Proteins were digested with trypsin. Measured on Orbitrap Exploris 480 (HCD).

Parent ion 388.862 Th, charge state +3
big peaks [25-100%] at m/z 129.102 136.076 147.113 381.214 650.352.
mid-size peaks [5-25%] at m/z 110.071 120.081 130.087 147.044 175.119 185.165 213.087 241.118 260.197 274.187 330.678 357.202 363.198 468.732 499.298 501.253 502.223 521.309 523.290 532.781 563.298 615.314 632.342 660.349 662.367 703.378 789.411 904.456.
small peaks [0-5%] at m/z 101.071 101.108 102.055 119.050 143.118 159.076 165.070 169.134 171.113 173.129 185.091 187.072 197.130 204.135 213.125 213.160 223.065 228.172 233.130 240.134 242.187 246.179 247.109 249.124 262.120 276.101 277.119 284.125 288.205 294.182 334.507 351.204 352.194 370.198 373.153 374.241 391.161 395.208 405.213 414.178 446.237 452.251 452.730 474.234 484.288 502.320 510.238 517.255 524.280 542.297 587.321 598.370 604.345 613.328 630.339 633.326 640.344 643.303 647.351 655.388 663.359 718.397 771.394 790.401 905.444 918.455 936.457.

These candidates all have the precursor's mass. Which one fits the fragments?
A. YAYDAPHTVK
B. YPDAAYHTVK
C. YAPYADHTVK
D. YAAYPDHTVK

The answer is YPDAAYHTVK, option B. b and y ions with a match: 4 for A, 9 for B, 4 for C and 4 for D.

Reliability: 99%
Fragment annotation: 147.113 [y(1) +K], 246.179 [y(2) +V], 484.288 [y(4) +HT], 647.351 [y(5) +Y], 718.397 [y(6) +A], 789.411 [y(7) +A], 904.456 [y(8) +D], 452.730 [y(8)++], 501.253 [y(9)++ +P], 334.507 [y(9)+++], 129.102 [y(1)-H2O], 130.087 [y(1)-NH3], 233.130 [a(2)], 284.125 [internal PDA], 101.108 [imm K], 110.071 [imm H], 136.076 [imm Y]
Probable second peptide in the scan: VKFEHATGFK (3+, m/z 388.54): 228.172 [b(2)], 294.182 [y(2)], 351.204 [y(3)], 452.251 [y(4)], 523.290 [y(5)], 660.349 [y(6)], 936.457 [y(8)]